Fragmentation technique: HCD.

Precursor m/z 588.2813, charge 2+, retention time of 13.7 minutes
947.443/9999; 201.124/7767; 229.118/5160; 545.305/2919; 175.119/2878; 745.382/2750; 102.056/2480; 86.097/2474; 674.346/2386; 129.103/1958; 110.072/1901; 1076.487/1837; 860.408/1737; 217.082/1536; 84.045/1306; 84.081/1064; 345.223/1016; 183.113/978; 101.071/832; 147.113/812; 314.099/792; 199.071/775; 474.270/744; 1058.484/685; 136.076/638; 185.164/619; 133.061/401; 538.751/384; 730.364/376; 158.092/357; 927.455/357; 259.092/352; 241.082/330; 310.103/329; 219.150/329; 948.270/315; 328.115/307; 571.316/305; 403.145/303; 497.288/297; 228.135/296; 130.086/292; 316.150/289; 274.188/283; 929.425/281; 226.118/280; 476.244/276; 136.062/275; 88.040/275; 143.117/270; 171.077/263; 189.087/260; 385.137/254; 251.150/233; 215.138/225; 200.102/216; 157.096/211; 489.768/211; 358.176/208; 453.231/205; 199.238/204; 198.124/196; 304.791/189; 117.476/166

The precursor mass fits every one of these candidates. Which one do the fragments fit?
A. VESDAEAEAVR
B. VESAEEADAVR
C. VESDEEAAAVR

VESDAEAEAVR, candidate A.

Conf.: confident, 99%
What each peak is: 84.05 = imm. E-H2O, 88.04 = imm. D, 102.06 = imm. E, 158.09 = y1-NH3, 175.12 = y1, 189.09 = internal-ES-CO, 199.07 = internal-ES-H2O, 201.12 = a2, 217.08 = internal-ES, 229.12 = b2, 274.19 = y2, 316.15 = b3, 345.22 = y3, 403.15 = internal-ESDA, 474.27 = y4, 538.75 = y10^2, 545.31 = y5, 674.35 = y6, 745.38 = y7, 860.41 = y8, 929.43 = y9-H2O, 947.44 = y9, 1058.48 = y10-H2O, 1076.49 = y10